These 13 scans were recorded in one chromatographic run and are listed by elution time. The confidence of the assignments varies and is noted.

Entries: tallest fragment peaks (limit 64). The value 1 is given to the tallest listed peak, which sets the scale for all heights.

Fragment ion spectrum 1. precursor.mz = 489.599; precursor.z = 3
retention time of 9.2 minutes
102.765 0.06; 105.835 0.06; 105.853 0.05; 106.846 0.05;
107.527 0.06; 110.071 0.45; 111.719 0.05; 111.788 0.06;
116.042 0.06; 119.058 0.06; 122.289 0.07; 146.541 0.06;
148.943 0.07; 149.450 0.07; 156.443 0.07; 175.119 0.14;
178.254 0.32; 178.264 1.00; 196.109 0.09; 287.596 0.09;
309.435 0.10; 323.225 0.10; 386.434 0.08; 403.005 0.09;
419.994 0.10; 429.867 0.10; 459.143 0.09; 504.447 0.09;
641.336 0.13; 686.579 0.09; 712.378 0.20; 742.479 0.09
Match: no reliable match

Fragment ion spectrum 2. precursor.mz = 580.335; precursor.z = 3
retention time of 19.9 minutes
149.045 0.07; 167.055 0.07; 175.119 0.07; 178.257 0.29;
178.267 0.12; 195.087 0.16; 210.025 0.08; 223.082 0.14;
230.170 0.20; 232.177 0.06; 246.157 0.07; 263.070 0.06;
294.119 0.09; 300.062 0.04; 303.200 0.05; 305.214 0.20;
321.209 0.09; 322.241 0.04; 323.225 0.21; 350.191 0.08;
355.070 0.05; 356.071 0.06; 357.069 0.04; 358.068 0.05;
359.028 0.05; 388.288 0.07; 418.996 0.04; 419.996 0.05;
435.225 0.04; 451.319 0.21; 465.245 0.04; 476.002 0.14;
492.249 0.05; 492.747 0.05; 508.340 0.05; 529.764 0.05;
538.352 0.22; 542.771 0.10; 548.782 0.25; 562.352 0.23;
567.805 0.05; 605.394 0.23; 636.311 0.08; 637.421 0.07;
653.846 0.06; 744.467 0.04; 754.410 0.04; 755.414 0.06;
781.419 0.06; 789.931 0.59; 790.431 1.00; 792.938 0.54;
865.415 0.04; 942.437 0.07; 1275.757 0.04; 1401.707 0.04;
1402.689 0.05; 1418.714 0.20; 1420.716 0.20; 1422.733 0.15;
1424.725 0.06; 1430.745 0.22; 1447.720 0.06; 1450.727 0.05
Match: [TMTpro]-C[Carbamidomethyl]GNTQLRPGK[TMTpro]
How sure: 0.85
Other contenders: none close
Identified fragments:
y3^2	303.200
cleaved tag	305.214
y1	451.319
b1	465.245
y2	508.340
b7^2	567.805
y3	605.394
b3	636.311
y4-17	744.467
b5	865.415

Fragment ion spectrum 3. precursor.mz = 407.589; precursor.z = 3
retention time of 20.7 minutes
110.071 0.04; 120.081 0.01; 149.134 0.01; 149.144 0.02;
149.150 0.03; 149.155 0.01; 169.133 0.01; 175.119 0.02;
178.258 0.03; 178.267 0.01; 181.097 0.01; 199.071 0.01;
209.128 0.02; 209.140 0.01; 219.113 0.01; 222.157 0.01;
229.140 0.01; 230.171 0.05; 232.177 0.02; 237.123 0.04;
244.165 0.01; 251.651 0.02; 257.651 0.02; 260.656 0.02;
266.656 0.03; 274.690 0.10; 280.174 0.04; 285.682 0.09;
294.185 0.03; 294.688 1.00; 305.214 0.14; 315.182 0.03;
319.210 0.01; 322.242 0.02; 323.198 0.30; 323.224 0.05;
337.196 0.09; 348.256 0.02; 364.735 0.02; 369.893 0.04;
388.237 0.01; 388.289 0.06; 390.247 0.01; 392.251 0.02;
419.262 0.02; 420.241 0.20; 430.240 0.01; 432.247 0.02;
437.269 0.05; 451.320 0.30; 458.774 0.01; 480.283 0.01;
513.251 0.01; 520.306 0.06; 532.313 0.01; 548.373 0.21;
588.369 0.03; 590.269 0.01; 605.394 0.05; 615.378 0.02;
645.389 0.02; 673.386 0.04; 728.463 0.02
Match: unknown

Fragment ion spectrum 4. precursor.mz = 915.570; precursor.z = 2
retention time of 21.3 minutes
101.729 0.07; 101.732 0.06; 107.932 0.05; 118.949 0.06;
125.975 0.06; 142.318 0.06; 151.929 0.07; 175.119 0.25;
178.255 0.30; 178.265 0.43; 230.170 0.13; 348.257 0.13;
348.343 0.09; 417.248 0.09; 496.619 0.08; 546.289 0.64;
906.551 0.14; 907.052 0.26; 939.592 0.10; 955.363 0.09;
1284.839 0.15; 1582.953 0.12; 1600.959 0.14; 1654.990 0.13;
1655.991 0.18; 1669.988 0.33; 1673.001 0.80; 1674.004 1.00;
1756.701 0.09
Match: [TMTpro]-K[TMTpro]K[TMTpro]DELER
How sure: 0.35
Other contenders: none close
Identified fragments:
y1	175.119
y3	417.248
y4	546.289
p-18^2	906.551
p-17^2	907.052
b3	1284.839
b6	1655.991

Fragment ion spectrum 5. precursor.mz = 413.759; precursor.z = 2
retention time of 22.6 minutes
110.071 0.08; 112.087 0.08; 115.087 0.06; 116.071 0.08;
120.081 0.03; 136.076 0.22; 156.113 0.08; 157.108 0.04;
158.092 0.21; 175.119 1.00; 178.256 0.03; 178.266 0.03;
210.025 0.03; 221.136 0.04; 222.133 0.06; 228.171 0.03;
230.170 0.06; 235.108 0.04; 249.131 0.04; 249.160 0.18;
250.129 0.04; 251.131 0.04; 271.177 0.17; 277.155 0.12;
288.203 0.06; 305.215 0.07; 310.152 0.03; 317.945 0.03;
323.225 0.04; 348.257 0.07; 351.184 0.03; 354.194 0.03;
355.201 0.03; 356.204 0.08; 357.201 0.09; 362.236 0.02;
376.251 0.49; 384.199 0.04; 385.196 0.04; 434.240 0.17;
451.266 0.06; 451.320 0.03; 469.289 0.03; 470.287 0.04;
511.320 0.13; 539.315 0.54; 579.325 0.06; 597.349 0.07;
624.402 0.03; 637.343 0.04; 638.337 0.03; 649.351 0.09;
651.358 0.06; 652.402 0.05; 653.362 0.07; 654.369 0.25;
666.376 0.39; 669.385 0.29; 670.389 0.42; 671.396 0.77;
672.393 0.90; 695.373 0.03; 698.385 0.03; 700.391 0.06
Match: no peptide assigned

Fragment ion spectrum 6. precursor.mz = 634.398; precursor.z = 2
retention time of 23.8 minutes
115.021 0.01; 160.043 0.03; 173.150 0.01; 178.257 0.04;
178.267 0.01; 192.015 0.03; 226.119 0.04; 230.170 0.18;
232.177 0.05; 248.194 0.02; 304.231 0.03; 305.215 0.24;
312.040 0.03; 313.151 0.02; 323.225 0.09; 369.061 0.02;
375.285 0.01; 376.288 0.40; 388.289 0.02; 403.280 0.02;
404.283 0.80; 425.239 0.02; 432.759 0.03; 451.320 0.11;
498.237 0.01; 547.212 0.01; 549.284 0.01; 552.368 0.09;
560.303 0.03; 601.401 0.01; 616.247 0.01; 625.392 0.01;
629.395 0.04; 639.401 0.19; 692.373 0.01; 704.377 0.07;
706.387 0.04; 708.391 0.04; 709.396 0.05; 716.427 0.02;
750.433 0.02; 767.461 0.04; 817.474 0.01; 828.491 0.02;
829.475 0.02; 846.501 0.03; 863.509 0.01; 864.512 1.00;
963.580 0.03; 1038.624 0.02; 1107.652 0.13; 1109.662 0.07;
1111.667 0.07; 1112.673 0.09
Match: unidentified

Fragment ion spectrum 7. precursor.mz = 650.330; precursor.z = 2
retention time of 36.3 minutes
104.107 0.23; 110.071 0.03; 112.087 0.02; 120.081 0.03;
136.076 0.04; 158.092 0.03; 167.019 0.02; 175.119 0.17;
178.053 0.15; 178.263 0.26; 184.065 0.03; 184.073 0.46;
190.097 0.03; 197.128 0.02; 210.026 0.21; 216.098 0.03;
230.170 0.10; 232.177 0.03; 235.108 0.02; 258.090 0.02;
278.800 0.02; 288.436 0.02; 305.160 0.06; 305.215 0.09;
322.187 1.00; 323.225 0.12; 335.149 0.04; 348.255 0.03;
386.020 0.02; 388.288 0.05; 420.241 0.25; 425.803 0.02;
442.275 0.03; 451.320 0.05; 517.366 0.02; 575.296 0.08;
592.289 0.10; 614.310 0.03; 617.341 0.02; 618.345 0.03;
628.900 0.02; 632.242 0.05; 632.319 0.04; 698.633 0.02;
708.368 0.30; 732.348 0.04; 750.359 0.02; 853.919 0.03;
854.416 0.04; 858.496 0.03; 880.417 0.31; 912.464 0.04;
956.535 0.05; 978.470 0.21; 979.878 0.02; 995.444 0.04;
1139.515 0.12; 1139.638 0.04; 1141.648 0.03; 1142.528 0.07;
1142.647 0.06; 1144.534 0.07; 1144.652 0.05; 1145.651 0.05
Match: not identified

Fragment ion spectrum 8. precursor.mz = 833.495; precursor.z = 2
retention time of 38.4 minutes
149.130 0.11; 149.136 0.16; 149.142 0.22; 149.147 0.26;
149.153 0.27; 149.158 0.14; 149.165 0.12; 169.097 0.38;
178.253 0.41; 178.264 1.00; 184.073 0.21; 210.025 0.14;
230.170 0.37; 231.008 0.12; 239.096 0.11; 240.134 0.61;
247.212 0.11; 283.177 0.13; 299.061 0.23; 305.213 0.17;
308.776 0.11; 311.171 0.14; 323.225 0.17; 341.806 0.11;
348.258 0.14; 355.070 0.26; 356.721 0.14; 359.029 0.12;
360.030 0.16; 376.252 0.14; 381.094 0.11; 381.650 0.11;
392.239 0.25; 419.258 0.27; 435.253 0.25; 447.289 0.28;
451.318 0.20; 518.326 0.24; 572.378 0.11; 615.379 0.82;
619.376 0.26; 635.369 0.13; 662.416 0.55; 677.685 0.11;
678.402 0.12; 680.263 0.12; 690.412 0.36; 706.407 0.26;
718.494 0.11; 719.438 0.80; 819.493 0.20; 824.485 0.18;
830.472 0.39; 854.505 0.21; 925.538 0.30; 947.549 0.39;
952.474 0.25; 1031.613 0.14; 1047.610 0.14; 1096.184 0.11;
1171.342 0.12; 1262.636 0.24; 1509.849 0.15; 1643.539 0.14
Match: no peptide assigned

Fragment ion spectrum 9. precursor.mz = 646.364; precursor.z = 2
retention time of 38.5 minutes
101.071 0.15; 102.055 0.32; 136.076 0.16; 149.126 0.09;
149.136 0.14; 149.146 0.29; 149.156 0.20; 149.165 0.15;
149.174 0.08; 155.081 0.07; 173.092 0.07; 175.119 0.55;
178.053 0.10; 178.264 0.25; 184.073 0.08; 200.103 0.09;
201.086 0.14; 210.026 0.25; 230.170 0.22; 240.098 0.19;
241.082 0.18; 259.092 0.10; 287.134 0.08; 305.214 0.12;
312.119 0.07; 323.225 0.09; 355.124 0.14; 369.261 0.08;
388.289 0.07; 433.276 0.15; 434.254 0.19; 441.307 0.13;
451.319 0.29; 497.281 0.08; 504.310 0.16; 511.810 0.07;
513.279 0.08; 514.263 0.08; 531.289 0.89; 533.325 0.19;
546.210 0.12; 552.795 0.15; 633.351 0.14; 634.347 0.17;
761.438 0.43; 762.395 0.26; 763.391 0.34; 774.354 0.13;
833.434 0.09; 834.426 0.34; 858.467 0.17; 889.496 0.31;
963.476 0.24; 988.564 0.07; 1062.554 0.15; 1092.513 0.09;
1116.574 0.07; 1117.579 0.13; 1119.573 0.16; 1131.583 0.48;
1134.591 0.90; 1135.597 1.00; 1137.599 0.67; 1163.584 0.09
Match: [TMTpro]-EVLDQVER
How sure: 0.80
Other contenders: none close
Identified fragments:
immonium Q	101.071
immonium E	102.055
y1	175.119
y2-17	287.134
cleaved tag	305.214
b1	434.254
y4-18	513.279
y4-17	514.263
y4	531.289
b2	533.325
b4	761.438
y7	858.467
b5	889.496
b6	988.564

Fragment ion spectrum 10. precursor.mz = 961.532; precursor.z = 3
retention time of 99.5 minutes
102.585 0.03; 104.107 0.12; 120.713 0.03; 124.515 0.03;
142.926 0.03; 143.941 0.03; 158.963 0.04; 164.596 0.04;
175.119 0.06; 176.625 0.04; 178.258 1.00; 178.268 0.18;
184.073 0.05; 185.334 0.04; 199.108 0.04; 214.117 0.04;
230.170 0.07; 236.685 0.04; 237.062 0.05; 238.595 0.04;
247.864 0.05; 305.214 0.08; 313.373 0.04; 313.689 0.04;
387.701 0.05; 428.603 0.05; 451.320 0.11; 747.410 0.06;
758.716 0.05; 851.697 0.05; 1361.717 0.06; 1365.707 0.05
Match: no reliable match

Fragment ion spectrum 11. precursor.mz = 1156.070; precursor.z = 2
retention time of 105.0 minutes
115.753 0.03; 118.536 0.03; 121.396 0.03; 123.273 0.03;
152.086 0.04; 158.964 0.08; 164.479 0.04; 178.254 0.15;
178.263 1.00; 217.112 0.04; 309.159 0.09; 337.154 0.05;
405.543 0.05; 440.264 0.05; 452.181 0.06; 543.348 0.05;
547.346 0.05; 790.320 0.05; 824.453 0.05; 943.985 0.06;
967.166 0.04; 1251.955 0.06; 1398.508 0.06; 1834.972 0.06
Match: none found

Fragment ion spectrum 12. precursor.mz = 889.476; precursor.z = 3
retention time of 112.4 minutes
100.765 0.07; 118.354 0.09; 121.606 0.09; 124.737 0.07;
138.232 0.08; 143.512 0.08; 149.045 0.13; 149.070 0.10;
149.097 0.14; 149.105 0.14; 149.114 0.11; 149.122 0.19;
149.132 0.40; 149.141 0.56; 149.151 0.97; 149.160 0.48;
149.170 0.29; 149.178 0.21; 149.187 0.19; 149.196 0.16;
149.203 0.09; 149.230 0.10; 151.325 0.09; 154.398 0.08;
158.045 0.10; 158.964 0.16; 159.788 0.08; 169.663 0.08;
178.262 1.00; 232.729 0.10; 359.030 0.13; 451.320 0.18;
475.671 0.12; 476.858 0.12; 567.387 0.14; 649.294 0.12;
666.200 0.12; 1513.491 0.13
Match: not identified

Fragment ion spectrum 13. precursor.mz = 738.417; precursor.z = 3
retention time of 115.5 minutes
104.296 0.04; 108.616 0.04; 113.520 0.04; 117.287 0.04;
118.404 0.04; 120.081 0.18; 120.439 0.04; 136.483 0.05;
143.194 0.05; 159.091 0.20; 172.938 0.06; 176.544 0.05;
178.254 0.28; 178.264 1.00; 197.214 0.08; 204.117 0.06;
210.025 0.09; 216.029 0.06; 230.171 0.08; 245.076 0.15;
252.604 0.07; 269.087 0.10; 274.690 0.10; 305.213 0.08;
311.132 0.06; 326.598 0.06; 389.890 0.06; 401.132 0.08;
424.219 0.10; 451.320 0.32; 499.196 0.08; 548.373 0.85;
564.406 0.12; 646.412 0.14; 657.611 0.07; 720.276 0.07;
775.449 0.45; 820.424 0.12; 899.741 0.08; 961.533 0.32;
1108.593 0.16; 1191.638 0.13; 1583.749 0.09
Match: [TMTpro]-LLDEWFTLDEVPK[TMTpro]
How sure: 0.90
Other contenders: none close
Identified fragments:
immonium F	120.081
immonium W	159.091
DE internal	245.076
y2^2	274.690
cleaved tag	305.213
y1	451.320
y2	548.373
b3	646.412
b4	775.449
b5	961.533
b6	1108.593
b7-18	1191.638

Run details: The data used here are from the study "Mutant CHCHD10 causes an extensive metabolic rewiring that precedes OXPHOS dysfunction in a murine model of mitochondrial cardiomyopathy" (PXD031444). The biological material was derived from Mus musculus. Heart tissue was minced, homogenized and lysed in 9 M urea, 50 mM Tris pH 8 with phosphatase and protease inhibitors. LC-MS/MS was run on an Orbitrap Fusion Lumos. The sample: material: heart. The protein sample was treated with trypsin for digestion. Instrument: Orbitrap Fusion Lumos, HCD.